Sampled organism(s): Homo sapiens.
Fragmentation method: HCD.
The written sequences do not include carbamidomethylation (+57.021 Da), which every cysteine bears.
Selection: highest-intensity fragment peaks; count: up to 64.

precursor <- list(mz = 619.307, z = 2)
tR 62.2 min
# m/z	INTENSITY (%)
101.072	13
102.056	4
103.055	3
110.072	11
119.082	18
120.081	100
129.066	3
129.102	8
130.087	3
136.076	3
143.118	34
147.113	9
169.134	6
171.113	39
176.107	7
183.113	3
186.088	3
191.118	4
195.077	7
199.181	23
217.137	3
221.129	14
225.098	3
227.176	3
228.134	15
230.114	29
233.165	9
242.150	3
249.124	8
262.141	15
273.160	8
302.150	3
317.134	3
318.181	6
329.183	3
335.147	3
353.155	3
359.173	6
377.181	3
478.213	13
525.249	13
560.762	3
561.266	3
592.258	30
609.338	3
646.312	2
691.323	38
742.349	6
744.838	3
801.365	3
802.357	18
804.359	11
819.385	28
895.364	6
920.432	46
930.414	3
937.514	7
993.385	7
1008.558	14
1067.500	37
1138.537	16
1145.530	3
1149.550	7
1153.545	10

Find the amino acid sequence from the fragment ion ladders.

Precursor record: m/z 619.307 | charge 2+ | neutral mass 1236.599 Da.

Start at 19.018 (water plus a proton) and follow the y series from the C-terminus:
y1 147.113: +128.095 = K
y2 262.141: +115.028 = D
y4 478.213: +216.072 = maybe D + T, or E + S; order not shown
y5 592.258: +114.045 = N
y6 691.323: +99.065 = V
y7 819.385: +128.062 = Q
y8 920.432: +101.047 = T
y9 1067.500: +147.068 = F
y10 1138.537: +71.037 = A
What is left from the last y ion to MH+: 99.07 = V

Reading from the N-terminal end, the b series starts at a proton (1.007):
b2 171.113: +170.106 = maybe A + V, or G + L/I; order not shown
b3 318.181: +147.068 = F

The steps fix VAFTQVN[216.072 Da]DK, where a mass stands for residues that they leave open.

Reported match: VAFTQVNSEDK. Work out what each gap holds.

- SE: calculated 216.075, observed 216.072
Peptide mass: 1236.599 Da (calculated).

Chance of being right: 0.99
Peak identities: immonium Q = 101.072; immonium E = 102.056; immonium F = 120.081; y1-H2O = 129.102; y1-NH3 = 130.087; a2 = 143.118; y1 = 147.113; b2 = 171.113; int. FT-CO = 221.129; int. QV = 228.134; int. TQ = 230.114; int. FT = 249.124; y2 = 262.141; b3 = 318.181; int. TQV = 329.183; int. FTQ-H2O = 359.173; int. FTQ = 377.181; y4 = 478.213; y9-H2O 2+ = 525.249; y10-H2O 2+ = 560.762; y10-H2O 2+ iso1 = 561.266; y5 = 592.258; y6 = 691.323; y7-NH3 = 802.357; y7 = 819.385; y8 = 920.432; y9 = 1067.500; y10 = 1138.537